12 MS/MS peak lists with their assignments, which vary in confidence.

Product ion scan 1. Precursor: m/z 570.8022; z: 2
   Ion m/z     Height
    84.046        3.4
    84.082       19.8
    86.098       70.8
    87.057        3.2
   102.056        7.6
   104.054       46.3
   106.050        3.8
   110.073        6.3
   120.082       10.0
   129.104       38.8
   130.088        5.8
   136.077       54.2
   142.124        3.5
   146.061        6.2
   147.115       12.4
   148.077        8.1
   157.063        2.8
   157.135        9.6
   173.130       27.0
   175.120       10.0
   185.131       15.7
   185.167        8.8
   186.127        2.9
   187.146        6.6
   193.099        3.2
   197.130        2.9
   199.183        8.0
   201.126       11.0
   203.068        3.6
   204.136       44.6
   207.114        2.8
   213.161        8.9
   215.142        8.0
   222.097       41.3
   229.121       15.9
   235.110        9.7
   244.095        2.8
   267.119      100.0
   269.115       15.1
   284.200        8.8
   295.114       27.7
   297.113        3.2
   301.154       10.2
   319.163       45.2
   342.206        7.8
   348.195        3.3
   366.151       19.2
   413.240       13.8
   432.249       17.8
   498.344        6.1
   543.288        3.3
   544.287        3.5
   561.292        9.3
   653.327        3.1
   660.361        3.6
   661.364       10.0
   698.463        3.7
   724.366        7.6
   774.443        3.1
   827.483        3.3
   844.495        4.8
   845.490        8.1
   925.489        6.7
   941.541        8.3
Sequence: MYALVEIN[Deamidated]GK with an M+2 precursor
Assignment confidence: 99%
Molecular formula: C51H83N11O16S
Share of listed intensity explained: 76%
Order taken from the database: M1-Y2
Marked peaks:
immonium E-H2O 84.05
immonium K-NH3 84.08
immonium L/I 86.10
immonium E 102.06
immonium M 104.05
y_1-H2O 129.10
y_1-NH3 130.09
immonium Y 136.08
y_1 147.12
internal AL-CO 157.14
internal AL 185.13
internal LV-CO 185.17
y_2-H2O 186.13
internal VE-CO 201.13
y_2 204.14
internal YA-CO 207.11
internal LV 213.16
internal VE 229.12
internal YA 235.11
a_2 267.12
internal ALV 284.20
b_2 295.11
y_3-H2O 301.15
y_3 319.16
internal LVE 342.21
internal YAL 348.20
b_3 366.15
internal ALVE 413.24
y_4 432.25
y_5-H2O 543.29
y_5-H2O M+1 544.29
y_5 561.29
y_6 660.36
y_6 M+1 661.36
y_8 844.50
y_8 M+1 845.49

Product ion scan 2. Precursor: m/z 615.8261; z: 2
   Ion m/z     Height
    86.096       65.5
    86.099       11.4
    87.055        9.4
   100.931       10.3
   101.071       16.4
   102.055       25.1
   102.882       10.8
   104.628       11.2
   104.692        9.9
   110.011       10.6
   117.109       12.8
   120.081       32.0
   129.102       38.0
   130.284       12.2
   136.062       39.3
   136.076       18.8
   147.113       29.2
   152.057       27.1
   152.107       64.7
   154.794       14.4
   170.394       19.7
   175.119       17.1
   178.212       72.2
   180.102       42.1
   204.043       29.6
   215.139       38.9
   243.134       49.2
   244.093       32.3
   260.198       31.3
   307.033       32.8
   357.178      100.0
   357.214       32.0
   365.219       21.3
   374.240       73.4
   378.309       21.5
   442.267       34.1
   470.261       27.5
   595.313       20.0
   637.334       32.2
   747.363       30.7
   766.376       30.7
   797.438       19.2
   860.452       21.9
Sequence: [Acetyl]-VTNLALSN[Deamidated]NIK with an M+1 precursor
Assignment confidence: 60%
Alternatives: [Acetyl]-VTNLALSN[Deamidated]N[Deamidated]IK [25%]; none of these [15%]
Marked peaks (best match):
immonium L/I 86.10
immonium N 87.06
y_1-H2O 129.10
y_1 147.11
a_2 215.14
b_2 243.13
y_2 260.20
b_3 357.18
y_3-NH3 357.21
y_3 374.24
a_4 442.27
b_4 470.26

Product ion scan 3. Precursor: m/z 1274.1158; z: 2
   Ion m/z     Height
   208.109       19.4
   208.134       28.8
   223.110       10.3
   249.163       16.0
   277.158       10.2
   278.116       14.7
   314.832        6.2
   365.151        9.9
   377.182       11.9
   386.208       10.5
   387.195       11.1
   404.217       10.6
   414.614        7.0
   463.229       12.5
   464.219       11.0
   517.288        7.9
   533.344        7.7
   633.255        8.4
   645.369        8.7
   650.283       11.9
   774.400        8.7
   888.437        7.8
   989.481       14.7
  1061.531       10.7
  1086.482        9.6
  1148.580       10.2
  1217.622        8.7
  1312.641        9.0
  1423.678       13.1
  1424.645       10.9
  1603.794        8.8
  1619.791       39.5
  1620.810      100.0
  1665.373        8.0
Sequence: no reliable match

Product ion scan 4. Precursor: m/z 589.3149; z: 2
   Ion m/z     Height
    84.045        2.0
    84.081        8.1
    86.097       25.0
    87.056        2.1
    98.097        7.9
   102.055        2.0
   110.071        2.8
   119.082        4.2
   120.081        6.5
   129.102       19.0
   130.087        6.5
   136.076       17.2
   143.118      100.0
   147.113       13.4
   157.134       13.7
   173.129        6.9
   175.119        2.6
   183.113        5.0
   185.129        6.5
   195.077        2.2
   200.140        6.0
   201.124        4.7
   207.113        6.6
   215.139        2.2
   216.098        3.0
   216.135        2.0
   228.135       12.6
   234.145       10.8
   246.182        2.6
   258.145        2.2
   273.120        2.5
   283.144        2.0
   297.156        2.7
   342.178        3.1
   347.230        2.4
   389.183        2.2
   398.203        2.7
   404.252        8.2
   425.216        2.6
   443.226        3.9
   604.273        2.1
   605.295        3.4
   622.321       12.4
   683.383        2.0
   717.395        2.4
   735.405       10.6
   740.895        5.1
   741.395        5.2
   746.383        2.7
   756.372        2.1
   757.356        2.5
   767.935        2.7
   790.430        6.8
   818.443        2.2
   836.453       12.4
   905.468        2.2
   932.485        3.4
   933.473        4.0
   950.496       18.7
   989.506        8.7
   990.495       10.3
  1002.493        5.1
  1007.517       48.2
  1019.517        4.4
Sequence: [Acetyl]-KGTNTTLC[Carbamidomethyl]IK
Assignment confidence: 65%
Alternatives: [Acetyl]-KGNTTTLC[Carbamidomethyl]IK [30%]
Marked peaks (best match):
immonium K-NH3 84.08
immonium L/I 86.10
immonium N 87.06
y_1-H2O 129.10
y_1-NH3 130.09
a_1 143.12
y_1 147.11
a_2 200.14
internal TL 215.14
internal TN 216.10
b_2 228.14
internal GTN 273.12
b_4 443.23
y_6-H2O 717.40
y_6 735.41
y_8-H2O 932.49
y_8-NH3 933.47
y_8 950.50
y_9-H2O 989.51
y_9-NH3 990.50
y_9 1007.52

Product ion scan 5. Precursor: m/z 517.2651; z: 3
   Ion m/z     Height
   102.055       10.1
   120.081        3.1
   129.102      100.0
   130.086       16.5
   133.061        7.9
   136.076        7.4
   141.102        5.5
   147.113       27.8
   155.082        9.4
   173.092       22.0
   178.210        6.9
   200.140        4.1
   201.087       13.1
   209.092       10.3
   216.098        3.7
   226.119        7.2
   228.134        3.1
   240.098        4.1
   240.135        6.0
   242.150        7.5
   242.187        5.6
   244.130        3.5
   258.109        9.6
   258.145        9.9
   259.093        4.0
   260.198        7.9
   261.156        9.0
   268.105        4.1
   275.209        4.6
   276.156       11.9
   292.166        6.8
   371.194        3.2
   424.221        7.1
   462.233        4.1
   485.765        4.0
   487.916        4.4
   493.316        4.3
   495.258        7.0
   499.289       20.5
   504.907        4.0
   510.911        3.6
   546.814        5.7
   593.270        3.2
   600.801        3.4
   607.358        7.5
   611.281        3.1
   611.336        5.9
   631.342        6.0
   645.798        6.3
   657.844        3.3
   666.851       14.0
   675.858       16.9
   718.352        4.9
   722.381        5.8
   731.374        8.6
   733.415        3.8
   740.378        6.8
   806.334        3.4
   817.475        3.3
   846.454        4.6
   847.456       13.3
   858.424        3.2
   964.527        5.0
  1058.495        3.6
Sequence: unknown

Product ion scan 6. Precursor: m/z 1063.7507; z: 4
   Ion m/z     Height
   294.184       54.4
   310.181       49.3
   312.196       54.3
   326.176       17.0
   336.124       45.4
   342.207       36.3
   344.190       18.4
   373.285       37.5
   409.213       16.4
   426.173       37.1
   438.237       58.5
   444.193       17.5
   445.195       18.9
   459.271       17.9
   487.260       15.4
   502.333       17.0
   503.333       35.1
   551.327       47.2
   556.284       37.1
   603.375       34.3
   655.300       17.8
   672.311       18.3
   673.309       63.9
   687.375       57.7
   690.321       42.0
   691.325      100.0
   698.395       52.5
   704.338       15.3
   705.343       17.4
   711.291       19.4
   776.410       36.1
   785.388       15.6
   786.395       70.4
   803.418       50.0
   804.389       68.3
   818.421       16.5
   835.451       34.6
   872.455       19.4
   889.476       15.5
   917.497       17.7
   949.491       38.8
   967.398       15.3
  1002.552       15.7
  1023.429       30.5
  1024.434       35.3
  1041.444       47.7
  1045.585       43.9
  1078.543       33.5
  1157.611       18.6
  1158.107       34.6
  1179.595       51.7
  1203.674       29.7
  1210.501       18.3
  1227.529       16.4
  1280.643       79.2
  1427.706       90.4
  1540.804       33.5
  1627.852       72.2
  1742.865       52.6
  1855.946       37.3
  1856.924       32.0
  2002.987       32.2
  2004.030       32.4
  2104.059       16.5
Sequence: TGNYQM[Oxidation]SSVGWIGDYFDPLTFLDSLFTTENHFLGAYK with an M+1 precursor
Assignment confidence: 99%
Molecular formula: C197H276N44O60S
Share of listed intensity explained: 59%
Order taken from the database: T1-M6, S7-G10, I12-D17, P18-L19, G34-A35, Y36-K37
Marked peaks:
internal PLT-H2O 294.18
y_2 310.18
internal PLT 312.20
internal DPL 326.18
internal GDY 336.12
internal DYF 426.17
y_4 438.24
internal PLTF 459.27
y_5 551.33
internal PLTFLD 687.38
y_6 698.40
y_12-H2O^2 705.34
b_6 711.29
y_7-NH3 818.42
y_7 835.45
y_8 949.49
b_9-NH3 967.40
b_10-H2O 1023.43
b_10-NH3 1024.43
b_10 1041.44
y_9 1078.54
y_20^2 1157.61
y_20^2 M+1 1158.11
y_10 1179.60
b_11-NH3 1210.50
b_11 1227.53
y_11 1280.64
y_12 1427.71
y_13 1540.80
y_14 1627.85
y_15 1742.87
y_16 1855.95
y_16 M+1 1856.92
y_17 2002.99
y_18 2104.06

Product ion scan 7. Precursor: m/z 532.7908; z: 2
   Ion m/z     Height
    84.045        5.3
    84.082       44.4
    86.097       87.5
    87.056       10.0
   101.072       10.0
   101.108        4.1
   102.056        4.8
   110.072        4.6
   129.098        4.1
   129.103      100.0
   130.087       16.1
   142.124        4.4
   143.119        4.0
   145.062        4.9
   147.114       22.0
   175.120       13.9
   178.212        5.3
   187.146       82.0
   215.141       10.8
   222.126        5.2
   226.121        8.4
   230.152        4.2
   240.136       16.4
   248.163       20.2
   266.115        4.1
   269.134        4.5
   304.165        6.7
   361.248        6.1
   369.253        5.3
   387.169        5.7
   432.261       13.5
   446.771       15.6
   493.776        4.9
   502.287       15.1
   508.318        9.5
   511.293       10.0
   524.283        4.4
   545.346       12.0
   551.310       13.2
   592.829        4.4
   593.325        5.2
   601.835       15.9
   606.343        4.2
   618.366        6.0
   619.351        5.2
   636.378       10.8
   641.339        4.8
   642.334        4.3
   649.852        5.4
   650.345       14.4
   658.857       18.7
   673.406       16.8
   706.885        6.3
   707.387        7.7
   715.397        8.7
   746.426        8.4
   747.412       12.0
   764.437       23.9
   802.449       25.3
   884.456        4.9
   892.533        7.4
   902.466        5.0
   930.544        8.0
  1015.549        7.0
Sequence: [Acetyl]-EKQQFLTK with an M+1 precursor
Assignment confidence: 90%
Molecular formula: C48H78N12O15
Share of listed intensity explained: 49%
Order taken from the database: none
Marked peaks:
immonium E-H2O 84.05
immonium K-NH3 84.08
immonium L/I 86.10
immonium Q 101.07
immonium K 101.11
immonium E 102.06
y_1-H2O 129.10
y_1-NH3 130.09
y_1 147.11
y_2-H2O 230.15
y_2 248.16
y_3 361.25
y_7^2 446.77
y_4 508.32
y_5-H2O 618.37
y_5-NH3 619.35
y_5 636.38
y_6-H2O 746.43
y_6-NH3 747.41
y_6 764.44
y_7 892.53

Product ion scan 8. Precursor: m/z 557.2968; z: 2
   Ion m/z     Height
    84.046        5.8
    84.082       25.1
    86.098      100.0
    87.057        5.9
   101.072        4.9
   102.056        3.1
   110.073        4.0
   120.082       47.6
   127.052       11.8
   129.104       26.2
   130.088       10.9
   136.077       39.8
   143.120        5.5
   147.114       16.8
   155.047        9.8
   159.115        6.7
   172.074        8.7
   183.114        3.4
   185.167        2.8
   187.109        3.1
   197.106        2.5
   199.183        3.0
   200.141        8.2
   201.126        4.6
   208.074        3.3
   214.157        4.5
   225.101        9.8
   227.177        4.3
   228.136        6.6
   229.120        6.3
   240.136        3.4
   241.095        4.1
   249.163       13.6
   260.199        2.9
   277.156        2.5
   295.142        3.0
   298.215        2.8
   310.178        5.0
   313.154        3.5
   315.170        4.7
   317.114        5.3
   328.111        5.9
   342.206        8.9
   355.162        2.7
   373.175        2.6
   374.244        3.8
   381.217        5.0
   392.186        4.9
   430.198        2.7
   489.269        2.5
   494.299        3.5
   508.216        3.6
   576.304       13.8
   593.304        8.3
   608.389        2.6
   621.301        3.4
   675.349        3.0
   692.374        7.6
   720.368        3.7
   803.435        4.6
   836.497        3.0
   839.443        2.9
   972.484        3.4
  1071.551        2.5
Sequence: no confident match

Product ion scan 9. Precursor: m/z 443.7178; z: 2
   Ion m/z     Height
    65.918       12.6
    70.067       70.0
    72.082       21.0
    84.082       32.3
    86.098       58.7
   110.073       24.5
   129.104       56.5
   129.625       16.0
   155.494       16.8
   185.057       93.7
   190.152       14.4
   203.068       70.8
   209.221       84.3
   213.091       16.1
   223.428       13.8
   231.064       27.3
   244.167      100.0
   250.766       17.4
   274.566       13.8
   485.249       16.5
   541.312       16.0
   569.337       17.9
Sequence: not identified

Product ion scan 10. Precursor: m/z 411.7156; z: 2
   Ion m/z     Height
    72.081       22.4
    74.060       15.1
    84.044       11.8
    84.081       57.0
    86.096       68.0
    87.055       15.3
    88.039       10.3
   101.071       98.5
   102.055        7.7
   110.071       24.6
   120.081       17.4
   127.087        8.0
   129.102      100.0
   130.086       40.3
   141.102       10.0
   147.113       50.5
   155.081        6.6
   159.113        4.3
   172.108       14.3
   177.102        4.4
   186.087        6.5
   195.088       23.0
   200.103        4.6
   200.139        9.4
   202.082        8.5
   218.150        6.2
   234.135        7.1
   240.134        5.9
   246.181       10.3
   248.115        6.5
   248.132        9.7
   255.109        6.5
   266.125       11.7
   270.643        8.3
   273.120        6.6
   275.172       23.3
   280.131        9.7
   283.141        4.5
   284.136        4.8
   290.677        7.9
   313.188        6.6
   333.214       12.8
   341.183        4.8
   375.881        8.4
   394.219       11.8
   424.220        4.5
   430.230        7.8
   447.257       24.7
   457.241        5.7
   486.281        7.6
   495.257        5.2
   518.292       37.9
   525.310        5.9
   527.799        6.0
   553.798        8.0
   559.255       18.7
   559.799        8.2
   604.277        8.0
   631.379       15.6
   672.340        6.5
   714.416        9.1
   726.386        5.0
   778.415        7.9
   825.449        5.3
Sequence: [Acetyl]-M[Oxidation]LANSVK with an M+2 precursor
Assignment confidence: 90%
Molecular formula: C34H61N9O12S
Share of listed intensity explained: 48%
Protein: Outer surface protein C (ospC, Q44977)
Protein positions: 191-197
Organism: Borreliella burgdorferi
Order taken from the database: none
Marked peaks:
immonium V 72.08
immonium K-NH3 84.08
immonium L/I 86.10
immonium N 87.06
y_1-H2O 129.10
y_1-NH3 130.09
y_1 147.11
y_2 246.18
internal ANS-H2O 255.11
internal ANS 273.12
y_3 333.21
b_4-CH4SO 424.22
y_4-NH3 430.23
y_4 447.26
y_5 518.29
y_6 631.38

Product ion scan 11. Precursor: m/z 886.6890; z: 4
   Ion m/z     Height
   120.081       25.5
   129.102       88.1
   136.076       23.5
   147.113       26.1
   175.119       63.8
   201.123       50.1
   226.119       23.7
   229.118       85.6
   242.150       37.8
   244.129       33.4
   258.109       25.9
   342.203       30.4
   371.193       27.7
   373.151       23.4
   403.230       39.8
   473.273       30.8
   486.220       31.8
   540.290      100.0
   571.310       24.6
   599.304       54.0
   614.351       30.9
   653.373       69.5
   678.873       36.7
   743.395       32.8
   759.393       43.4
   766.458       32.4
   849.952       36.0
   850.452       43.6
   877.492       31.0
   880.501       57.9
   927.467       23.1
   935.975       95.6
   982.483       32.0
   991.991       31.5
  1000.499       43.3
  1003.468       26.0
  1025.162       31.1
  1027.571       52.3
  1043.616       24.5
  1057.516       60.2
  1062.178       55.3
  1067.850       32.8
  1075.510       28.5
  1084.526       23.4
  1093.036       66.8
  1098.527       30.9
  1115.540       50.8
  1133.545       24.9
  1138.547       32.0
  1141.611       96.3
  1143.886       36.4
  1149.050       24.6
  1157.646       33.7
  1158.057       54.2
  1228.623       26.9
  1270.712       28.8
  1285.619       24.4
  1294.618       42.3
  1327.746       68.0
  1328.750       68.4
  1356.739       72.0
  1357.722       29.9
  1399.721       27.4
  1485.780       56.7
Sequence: unidentified

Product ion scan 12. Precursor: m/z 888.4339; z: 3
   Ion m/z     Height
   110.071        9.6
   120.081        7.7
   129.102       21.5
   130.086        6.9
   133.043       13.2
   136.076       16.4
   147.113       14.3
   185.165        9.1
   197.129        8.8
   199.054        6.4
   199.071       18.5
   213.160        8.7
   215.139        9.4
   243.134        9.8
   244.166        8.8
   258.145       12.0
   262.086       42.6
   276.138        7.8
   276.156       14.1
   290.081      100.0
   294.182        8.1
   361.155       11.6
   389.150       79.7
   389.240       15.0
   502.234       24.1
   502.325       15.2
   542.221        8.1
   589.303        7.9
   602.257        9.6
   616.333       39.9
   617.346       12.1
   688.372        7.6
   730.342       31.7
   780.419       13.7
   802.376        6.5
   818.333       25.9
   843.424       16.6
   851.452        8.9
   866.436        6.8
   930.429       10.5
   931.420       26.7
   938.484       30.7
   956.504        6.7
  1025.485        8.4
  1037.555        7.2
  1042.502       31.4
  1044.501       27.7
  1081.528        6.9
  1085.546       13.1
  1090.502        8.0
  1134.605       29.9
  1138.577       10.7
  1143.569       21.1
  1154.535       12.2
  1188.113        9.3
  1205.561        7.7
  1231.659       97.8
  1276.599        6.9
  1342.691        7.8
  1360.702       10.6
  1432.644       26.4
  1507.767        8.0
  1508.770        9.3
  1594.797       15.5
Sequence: C[Carbamidomethyl]EVLISETHSFEPPVSAYDILEK
Assignment confidence: 99%
Molecular formula: C119H183N27O40S
Share of listed intensity explained: 68%
Order taken from the database: C1-E2, I5-T8
Marked peaks:
immonium H 110.07
immonium F 120.08
y_1-H2O 129.10
y_1-NH3 130.09
a_1 133.04
immonium Y 136.08
y_1 147.11
internal VL-CO 185.17
internal PV 197.13
internal VL 213.16
internal LE-CO 215.14
internal LE 243.13
y_2-H2O 258.15
a_2 262.09
y_2 276.16
b_2 290.08
internal PPV 294.18
a_3 361.16
b_3 389.15
y_3 389.24
b_4 502.23
y_4 502.33
y_11^2 616.33
y_5 617.35
y_6 780.42
y_7 851.45
y_15^2 866.44
y_8 938.48
y_9 1037.56
y_10 1134.61
y_11 1231.66
y_12-H2O 1342.69
y_12 1360.70
b_12 1432.64
y_13 1507.77
y_13 M+1 1508.77
y_14 1594.80

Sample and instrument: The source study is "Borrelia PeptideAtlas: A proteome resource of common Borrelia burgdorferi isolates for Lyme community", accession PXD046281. Taxon: Borreliella burgdorferi. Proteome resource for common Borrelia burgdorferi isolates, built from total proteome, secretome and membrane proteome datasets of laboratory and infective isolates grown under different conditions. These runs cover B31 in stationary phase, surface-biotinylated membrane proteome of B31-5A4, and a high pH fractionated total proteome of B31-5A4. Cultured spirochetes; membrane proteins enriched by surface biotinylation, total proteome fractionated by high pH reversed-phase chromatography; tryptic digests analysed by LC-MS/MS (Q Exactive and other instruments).